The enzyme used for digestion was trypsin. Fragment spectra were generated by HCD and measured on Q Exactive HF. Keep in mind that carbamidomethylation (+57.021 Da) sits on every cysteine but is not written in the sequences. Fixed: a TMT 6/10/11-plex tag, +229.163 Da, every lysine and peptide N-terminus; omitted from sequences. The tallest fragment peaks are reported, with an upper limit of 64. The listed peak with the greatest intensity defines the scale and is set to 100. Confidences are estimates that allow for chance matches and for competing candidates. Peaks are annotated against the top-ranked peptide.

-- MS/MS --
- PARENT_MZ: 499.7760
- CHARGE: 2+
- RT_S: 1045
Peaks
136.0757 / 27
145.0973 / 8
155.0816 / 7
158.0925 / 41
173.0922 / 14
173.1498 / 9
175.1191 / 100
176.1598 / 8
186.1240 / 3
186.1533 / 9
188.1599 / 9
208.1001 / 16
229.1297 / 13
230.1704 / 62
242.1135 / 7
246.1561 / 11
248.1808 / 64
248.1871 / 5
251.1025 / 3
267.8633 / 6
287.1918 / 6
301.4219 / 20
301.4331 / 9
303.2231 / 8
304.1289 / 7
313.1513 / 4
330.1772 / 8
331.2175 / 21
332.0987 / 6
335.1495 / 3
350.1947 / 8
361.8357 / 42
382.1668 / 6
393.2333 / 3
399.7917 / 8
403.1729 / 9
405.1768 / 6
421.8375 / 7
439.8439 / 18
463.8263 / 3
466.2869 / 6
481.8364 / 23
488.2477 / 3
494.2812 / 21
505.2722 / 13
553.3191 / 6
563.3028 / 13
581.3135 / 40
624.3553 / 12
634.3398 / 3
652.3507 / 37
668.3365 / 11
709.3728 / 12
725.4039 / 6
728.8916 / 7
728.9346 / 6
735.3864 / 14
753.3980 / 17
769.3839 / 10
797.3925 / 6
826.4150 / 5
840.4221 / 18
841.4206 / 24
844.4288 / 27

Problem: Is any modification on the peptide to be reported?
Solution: None to report.

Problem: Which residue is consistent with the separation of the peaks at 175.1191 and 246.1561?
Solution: The gap comes to 71.0370. The residue that fits is alanine (A), residue mass 71.0371.

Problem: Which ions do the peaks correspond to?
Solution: {"175.12": "y1+ +R", "246.16": "y2+ +A", "505.27": "y5+ +SAT", "668.34": "y6+ +Y", "331.22": "b1+ +T", "494.28": "b2+ +Y", "581.31": "b3+ +S", "652.35": "b4+ +A", "753.40": "b5+ +T", "158.09": "y1-NH3+", "229.13": "y2-NH3+", "330.18": "y3-NH3+", "488.25": "y5-NH3+", "563.30": "b3-H2O+", "634.34": "b4-H2O+", "735.39": "b5-H2O+", "303.22": "a1+", "466.29": "a2+", "553.32": "a3+", "624.36": "a4+", "725.40": "a5+", "145.10": "internal AT-CO", "155.08": "internal AT-H2O", "173.09": "internal AT", "251.10": "internal YS", "136.08": "Y immonium", "230.17": "whole tag"}

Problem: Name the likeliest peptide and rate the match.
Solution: TYSATAR 99%

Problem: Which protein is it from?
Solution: Cold shock domain-containing protein C2 (Csdc2, Q91YQ3), residues 57 to 63.

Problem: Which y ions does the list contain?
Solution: y1, y2, y5 and y6.